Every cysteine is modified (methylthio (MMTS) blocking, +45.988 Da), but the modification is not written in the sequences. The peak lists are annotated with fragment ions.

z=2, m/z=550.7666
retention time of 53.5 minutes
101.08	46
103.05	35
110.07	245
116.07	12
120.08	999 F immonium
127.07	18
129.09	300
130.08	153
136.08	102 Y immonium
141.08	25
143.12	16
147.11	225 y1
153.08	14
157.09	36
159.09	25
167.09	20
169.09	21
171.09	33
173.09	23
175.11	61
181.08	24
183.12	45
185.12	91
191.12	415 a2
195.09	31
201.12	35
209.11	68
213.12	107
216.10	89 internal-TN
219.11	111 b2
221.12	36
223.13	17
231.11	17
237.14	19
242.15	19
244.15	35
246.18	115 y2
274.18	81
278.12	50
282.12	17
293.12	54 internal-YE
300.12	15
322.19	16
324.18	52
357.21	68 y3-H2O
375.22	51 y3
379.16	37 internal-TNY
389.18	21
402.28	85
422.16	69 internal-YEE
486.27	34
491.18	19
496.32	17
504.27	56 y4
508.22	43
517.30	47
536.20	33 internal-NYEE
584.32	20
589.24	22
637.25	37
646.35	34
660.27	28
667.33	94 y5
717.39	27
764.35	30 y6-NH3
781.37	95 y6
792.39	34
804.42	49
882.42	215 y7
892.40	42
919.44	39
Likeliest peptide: AFTNYEEVK - 99%
Modifications: none | Molecular formula: C50H73N11O17 | Explained intensity: 54% | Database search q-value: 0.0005 | Neutral mass: 1099.519 Da

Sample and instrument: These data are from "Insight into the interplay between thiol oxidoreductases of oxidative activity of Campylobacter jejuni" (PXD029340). organism=Campylobacter jejuni subsp. jejuni 81116. Digestion enzyme: trypsin. The instrument used was Q Exactive.